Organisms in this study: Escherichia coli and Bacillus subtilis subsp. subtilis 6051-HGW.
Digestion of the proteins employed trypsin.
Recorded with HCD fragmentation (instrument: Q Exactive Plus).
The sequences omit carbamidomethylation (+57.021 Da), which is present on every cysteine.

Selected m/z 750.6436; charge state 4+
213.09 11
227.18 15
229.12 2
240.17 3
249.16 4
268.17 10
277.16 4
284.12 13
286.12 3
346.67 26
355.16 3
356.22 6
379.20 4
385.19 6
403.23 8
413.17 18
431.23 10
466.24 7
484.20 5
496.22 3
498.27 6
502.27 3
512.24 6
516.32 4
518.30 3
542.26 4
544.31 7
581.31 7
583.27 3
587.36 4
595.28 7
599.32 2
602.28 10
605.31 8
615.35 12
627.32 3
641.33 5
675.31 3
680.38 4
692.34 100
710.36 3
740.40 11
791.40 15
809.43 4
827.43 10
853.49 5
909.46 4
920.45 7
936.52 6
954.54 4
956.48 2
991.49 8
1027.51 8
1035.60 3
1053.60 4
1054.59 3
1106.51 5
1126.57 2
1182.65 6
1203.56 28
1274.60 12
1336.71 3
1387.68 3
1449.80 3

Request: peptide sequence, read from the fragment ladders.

Given a precursor m/z of 750.6436 and a charge of 4+, the neutral mass equals 2998.545 Da.

For the y series, read from the C-terminus and start from water plus a proton (19.018):
y ion 466.24: +447.22 = residues not identified by this step
y ion 595.28: +129.04 = E
y ion 692.34: +97.06 = P
y ion 791.40: +99.06 = V
y ion 920.45: +129.05 = E
y ion 991.49: +71.04 = A
y ion 1106.51: +115.02 = D
y ion 1203.56: +97.05 = P
y ion 1274.60: +71.04 = A
y ion 1387.68: +113.08 = L/I
End of the y ladder to MH+: 1611.87 = residues not identified by this step

From the N-terminus, the b series, with one proton (1.007) as its origin:
b2 227.18: +226.17 = a mass that would fit L/I + L/I
b3 356.22: +129.04 = E
b ion 641.33: +285.11 = residues not identified by this step
b ion 740.40: +99.07 = V
b ion 853.49: +113.09 = L/I
b ion 954.54: +101.05 = T
b ion 1053.60: +99.06 = V
b ion 1182.65: +129.05 = E
b ion 1336.71: +154.06 = maybe G + P; order not shown
b ion 1449.80: +113.09 = L/I

Across the two ladders, b 1449.80 to the complement of y 1387.68: 163.08 = Y

These steps get as far as [226.17]E[285.11]VLTVE[154.06]LYLAPDAEVPE[447.22], leaving the gaps open. I and L are not distinguished.

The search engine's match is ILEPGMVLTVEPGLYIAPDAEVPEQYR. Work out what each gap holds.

- IL: calculated 226.168, observed 226.17
- PGM: calculated 285.115, observed 285.11
- PG: calculated 154.074, observed 154.06
- QYR: calculated 447.223, observed 447.22
Calculated mass 2998.536 Da; observed 2998.545 Da.

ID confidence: high
Interpreted peaks:
- 466.24: y3
- 595.28: y4
- 692.34: y5
- 346.67: y5^2
- 791.40: y6
- 920.45: y7
- 991.49: y8
- 1106.51: y9
- 1203.56: y10
- 602.28: y10^2
- 1274.60: y11
- 1387.68: y12
- 909.46: y16^2
- 227.18: b2
- 356.22: b3
- 641.33: b6
- 740.40: b7
- 853.49: b8
- 954.54: b9
- 1053.60: b10
- 1182.65: b11
- 1336.71: b13
- 1449.80: b14
- 675.31: y5-17
- 936.52: b9-18
- 1035.60: b10-18
- 213.09: internal PD
- 229.12: internal VE
- 249.16: internal LY-28
- 268.17: internal PGL
- 277.16: internal LY
- 284.12: internal EPG
- 286.12: internal PGM
- 355.16: internal PEQ
- 385.19: internal PGMV
- 413.17: internal PDAE
- 431.23: internal PGLY
- 498.27: internal PGMVL
- 512.24: internal PDAEV
- 544.31: internal PGLYI
- 599.32: internal PGMVLT
- 615.35: internal PGLYIA